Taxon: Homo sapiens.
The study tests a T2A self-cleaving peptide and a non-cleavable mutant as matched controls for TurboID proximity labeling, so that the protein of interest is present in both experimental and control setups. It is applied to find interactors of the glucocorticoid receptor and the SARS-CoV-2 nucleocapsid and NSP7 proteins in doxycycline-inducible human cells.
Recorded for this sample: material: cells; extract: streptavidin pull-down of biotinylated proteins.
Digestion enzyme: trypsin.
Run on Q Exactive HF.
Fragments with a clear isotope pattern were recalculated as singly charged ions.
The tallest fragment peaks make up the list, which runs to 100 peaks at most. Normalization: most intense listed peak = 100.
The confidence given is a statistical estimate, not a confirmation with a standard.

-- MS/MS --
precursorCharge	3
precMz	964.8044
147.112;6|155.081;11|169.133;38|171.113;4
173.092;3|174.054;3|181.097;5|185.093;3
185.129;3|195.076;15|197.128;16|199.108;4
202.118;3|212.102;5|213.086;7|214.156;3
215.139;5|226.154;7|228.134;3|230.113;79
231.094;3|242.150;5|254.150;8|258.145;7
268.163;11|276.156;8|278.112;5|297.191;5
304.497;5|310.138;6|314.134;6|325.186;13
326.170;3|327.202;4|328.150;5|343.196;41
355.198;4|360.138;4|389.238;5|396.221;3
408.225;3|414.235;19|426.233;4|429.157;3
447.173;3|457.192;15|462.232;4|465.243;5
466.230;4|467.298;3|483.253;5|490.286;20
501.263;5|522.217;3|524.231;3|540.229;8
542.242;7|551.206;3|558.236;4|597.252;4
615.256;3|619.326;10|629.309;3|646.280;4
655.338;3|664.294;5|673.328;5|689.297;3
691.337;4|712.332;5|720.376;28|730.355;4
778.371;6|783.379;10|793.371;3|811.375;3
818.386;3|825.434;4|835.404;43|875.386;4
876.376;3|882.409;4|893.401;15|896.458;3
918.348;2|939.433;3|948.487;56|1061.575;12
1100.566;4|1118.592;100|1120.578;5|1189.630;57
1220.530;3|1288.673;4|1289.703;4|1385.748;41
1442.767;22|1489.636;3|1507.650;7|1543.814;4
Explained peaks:
147.112,y1
276.156,y2
389.238,y3
490.286,y4
619.326,y5
720.376,y6
835.404,y7
948.487,y8
1061.575,y9
1118.592,y10
1189.630,y11
1385.748,y13
1442.767,y14
1543.814,y15
230.113,b2
343.196,b3
414.235,b4
501.263,b5
691.337,b6
778.371,b7
893.401,b8
1220.530,b11
1507.650,b14
258.145,y2-H2O
466.230,y8-NH3++
212.102,b2-H2O
213.086,b2-NH3
325.186,b3-H2O
326.170,b3-NH3
396.221,b4-H2O
483.253,b5-H2O
673.328,b6-H2O
875.386,b8-H2O
876.376,b8-NH3
1489.636,b14-H2O
202.118,a2
155.081,GP internal
169.133,PV-CO internal
171.113,VA internal
181.097,PT-H2O internal
185.129,LA internal
197.128,PV internal
199.108,PT internal
214.156,QL-CO internal
215.139,TL internal
228.134,VAG internal
242.150,QL internal
254.150,GPV internal
268.163,PVA internal
278.112,SW[+3.9949] internal
310.138,PTE-H2O internal
314.134,DPT internal
328.150,PTE internal
355.198,TGPV internal
360.138,TEE internal
447.173,DTET internal
457.192,PTEE internal
462.232,LASW[+3.9949] internal
558.236,PTEET internal
615.256,PTEETG internal
Proposed peptides:
1) TQLASW[+3.9949]SDPTEETGPVAGILDTETLEK, 0.90
PTMs: oxidation to kynurenine on W6
Matched intensity: 83%
Protein: Plectin (PLEC, Q15149)
Residues: 4402-4428
Precursor neutral mass: 2891.391 Da
Residues the ladder does not order: T1-Q2, P9-E11, P15-V16